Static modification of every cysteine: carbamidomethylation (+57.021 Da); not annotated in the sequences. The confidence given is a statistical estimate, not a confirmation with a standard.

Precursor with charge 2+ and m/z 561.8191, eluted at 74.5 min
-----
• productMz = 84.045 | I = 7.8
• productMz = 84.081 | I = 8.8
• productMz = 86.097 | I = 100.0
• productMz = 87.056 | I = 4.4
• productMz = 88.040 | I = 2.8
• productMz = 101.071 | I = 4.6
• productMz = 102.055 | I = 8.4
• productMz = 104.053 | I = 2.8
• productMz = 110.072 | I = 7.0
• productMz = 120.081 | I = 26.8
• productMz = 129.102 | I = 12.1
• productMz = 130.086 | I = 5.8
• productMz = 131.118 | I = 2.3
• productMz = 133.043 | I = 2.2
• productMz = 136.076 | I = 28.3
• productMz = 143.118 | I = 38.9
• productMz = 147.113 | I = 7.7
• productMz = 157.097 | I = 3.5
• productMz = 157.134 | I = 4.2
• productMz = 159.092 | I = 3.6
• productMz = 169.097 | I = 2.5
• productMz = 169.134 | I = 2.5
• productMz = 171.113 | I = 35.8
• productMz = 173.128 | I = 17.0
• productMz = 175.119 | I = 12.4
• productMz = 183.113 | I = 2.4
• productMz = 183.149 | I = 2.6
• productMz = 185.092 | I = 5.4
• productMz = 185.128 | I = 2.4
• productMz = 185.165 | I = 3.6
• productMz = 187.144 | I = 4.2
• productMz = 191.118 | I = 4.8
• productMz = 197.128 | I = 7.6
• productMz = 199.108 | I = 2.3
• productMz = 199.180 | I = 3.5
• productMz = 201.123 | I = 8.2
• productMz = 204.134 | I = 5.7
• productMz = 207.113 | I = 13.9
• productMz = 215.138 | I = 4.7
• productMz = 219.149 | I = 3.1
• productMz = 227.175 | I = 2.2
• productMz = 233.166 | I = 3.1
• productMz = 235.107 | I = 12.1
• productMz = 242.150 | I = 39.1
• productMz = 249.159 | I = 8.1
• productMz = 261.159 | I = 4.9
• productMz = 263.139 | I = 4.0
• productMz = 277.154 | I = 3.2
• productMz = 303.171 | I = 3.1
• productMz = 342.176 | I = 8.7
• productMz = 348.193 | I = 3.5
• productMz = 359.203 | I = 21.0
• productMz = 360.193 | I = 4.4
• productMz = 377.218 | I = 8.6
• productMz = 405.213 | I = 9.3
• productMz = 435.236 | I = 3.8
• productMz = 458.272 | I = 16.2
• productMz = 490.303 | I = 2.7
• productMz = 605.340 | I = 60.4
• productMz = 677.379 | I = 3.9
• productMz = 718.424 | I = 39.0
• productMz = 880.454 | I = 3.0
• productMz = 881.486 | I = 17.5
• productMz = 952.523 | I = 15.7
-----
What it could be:
- GIAYIFVPSR: 0.99
Chemical formula: C54H83N13O13 | Monoisotopic mass: 1121.6233 Da | Matched intensity: 77% | Backbone bonds with an ion: 7 of 9 | Source protein: H/ACA ribonucleoprotein complex subunit 2 (GL50803_002825, A8BJG3)
Matched peaks:
86.097 → imm. L/I
605.340 → y5
242.150 → b3
718.424 → y6
143.118 → a2
171.113 → b2
136.076 → imm. Y
120.081 → imm. F
359.203 → y3
881.486 → y7
458.272 → y4
952.523 → y8
207.113 → int AY-28
175.119 → y1
235.107 → int AY
405.213 → b4
342.176 → y3-17
377.218 → a4
249.159 → int YI-28
197.128 → int VP
185.092 → int PS
261.159 → int IF
157.134 → int IA-28
348.193 → int IAY
157.097 → int PS-28
277.154 → int YI
303.171 → y5^2
233.166 → int IF-28
169.134 → int VP-28
185.128 → int IA

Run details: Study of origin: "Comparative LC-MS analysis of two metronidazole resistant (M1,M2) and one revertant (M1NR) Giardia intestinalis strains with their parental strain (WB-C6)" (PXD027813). The sample was prepared from Giardia lamblia ATCC 50803. Experimental condition: material: trophozoite cells; medium: TYI-S-33; strain: WB-C6; genotype: parental, metronidazole sensitive. Digestion: trypsin. The measurements used Q Exactive Plus as the mass spectrometer and HCD for fragmentation.